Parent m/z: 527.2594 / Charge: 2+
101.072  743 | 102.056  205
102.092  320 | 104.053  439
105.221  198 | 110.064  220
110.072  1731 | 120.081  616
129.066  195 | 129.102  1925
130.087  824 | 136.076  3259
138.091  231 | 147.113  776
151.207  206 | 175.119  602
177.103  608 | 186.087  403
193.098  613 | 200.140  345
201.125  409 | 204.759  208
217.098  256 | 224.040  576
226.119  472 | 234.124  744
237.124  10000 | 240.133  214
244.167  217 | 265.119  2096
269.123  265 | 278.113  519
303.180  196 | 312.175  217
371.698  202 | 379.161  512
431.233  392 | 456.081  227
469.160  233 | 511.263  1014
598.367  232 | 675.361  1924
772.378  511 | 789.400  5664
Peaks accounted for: 303.180 y2 +NR[Methyl]; 431.233 y3 +Q; 675.361 y5 +FP; 789.400 y6 +N; 265.119 b2 +TY; 379.161 b3 +N; 511.263 y4-NH3; 772.378 y6-NH3; 237.124 a2; 226.119 int. PQ; 278.113 int. YN; 101.072 imm Q; 120.081 imm F; 136.076 imm Y
Possible sequences:
- TYNFPQNR[Methyl] (45%)

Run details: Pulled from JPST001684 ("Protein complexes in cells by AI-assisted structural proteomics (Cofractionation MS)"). The specimen is from Bacillus subtilis subsp. subtilis str. 168. Recorded for this sample: strain: 168. The proteins were cleaved with trypsin. These spectra were measured on Q Exactive.